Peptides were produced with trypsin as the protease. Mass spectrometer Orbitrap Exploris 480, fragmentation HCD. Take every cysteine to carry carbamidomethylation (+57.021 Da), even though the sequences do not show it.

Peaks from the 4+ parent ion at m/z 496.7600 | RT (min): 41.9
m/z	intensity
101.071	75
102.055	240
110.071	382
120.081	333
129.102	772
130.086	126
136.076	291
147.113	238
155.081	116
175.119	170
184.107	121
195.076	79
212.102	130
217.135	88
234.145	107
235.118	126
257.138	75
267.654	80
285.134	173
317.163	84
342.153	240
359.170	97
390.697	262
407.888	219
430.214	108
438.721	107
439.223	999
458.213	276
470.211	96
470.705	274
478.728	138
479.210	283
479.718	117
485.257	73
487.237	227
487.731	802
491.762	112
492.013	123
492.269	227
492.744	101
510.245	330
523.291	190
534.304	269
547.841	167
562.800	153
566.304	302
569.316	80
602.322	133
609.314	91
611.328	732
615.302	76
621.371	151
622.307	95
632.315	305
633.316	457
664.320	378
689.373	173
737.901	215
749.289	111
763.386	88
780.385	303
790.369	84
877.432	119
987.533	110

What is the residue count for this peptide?
18 residues.

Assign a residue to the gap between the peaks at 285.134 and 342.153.
For a gap of 57.019, the match is glycine (G), with residue mass 57.021.

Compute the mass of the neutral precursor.
(m/z − 1.00728) × 4 = 1983.011 Da.

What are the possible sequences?
HFGPAPGVPHSHTKPYVR [99%]

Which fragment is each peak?
175.119 is y1 | 534.304 is y4 | 267.654 is y4^2 | 987.533 is y8 | 562.800 is y9^2 | 611.328 is y10^2 | 407.888 is y10^3 | 689.373 is y12^2 | 737.901 is y13^2 | 492.269 is y13^3 | 285.134 is b2 | 342.153 is b3 | 510.245 is b5 | 664.320 is b7 | 763.386 is b8 | 602.322 is y10-H2O^2 | 257.138 is a2 | 110.071 is Imm-H | 120.081 is Imm-F | 136.076 is Imm-Y